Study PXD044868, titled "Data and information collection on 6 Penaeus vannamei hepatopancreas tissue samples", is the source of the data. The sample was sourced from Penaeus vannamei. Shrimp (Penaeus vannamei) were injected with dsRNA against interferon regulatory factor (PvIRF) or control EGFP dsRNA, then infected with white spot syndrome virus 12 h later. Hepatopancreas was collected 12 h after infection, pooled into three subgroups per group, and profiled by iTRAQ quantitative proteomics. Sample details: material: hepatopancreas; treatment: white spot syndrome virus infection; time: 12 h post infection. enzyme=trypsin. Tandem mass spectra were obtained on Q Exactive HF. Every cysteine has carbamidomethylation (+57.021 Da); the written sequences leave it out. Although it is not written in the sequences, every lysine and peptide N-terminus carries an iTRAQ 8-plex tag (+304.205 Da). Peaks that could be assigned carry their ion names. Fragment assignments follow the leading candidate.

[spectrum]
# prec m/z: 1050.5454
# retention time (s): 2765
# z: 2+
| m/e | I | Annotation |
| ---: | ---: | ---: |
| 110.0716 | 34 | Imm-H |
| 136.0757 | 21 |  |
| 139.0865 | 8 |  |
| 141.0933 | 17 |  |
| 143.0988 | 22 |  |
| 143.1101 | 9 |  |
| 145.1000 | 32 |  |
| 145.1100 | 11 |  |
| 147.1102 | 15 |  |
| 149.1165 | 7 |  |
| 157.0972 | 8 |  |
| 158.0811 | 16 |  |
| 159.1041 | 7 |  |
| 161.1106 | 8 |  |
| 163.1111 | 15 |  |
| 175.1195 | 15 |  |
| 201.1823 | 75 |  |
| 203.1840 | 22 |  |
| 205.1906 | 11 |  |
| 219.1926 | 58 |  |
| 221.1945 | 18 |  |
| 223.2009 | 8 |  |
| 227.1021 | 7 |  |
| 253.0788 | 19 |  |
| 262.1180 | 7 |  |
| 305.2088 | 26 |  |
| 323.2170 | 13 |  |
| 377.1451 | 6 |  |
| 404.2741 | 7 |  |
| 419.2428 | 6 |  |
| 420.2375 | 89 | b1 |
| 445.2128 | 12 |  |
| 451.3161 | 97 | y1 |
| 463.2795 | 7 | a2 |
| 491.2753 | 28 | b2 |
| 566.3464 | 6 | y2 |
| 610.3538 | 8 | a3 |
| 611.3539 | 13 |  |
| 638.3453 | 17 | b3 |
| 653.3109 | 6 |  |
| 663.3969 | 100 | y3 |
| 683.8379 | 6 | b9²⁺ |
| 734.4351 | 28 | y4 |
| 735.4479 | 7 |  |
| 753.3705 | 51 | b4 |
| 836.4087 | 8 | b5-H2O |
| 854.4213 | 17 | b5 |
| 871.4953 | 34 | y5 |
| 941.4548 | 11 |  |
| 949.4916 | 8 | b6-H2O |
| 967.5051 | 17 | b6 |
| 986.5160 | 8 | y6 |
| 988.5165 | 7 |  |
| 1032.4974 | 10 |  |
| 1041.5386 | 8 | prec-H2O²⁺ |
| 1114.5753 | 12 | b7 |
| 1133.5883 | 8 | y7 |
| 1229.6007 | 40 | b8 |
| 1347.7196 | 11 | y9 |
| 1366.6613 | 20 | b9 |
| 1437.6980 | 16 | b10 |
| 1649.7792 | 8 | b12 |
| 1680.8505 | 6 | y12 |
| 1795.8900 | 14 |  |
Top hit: DAFDTLFDHAPDK
Assignment confidence: firm, 99%
PTMs: only the fixed ones | Formula: C81[13C]14H142N22[15N]2O29 | Monoisotopic mass: 2099.0785 Da | Precursor error: -1.1 ppm | Bonds covered: 12 of 12 | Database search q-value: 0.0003